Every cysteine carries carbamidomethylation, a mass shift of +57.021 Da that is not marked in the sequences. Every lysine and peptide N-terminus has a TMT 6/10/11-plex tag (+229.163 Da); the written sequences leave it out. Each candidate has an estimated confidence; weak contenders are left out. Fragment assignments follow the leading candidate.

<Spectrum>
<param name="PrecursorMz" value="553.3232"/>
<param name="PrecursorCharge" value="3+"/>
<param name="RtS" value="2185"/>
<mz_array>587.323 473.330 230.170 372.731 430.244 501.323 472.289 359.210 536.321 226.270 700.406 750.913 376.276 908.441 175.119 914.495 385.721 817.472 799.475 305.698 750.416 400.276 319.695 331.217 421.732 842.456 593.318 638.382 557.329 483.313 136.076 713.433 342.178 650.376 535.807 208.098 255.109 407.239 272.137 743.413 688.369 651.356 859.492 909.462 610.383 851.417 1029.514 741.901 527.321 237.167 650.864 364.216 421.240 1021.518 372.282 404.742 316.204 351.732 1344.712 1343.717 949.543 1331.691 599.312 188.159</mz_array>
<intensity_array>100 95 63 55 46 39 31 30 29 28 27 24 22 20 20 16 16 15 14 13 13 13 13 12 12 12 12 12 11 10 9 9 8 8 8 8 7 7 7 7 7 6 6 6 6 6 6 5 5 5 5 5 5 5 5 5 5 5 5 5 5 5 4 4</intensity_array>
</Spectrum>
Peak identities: 376.276 y1; 473.330 y2; 237.167 y2++; 372.731 y4++; 430.244 y5++; 536.321 y7++; 650.376 y9++; 359.210 b1; 587.323 b3; 700.406 b4; 799.475 b5; 914.495 b6; 535.807 b7++; 593.318 b8++; 364.216 y4-NH3++; 842.456 y5-NH3; 421.240 y5-H2O++; 421.732 y5-NH3++; 527.321 y7-H2O++; 331.217 a1; 272.137 int(N(deam)R); 230.170 intact tag
Assignment: EIDLVN(deam)RDPK (0.99)
Molecular formula: C67[13C]8H126N16[15N]2O23
Calculated mass: 1656.9452 Da
Error: +1.5 ppm
Matched intensity: 57%
Bond coverage: 8 of 9
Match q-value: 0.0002
Order not shown by the fragments: I2-D3

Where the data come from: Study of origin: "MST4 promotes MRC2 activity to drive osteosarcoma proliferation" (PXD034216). Derived from Homo sapiens. Sample details: strain: SaOS-2; material: osteosarcoma cells; tmt mix: MST4 overexpression and empty vector control, three replicates each. The digesting enzyme was trypsin. For these measurements the instrument was Orbitrap Fusion and fragmentation was done by HCD.